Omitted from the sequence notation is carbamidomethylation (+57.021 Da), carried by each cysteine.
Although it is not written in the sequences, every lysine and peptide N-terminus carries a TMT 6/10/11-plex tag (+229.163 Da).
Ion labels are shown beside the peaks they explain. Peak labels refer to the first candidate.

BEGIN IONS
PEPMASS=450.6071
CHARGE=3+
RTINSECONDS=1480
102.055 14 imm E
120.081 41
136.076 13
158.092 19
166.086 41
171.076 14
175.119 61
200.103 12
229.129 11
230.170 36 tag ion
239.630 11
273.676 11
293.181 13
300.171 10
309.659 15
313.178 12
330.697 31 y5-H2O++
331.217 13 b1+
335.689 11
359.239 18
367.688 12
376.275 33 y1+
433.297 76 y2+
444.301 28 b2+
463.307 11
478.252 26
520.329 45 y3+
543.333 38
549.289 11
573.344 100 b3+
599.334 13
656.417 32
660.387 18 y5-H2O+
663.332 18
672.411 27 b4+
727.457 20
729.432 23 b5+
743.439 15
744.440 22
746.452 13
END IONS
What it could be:
#1 TLEVGTSGK	99%
Molecular formula: C53[13C]8H106N12[15N]2O19; Calculated mass: 1348.7968 Da; Precursor mass error: +2.0 ppm; Intensity explained: 45%; Backbone bonds with an ion: 8 of 8; Organism: Oceanidesulfovibrio marinus; Stretches of unproven order: none

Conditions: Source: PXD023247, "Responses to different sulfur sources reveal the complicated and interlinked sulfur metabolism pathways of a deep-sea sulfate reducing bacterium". Species: Oceanidesulfovibrio marinus. Protein cleavage by trypsin. The spectra come from Q Exactive Plus, and fragmentation was by HCD.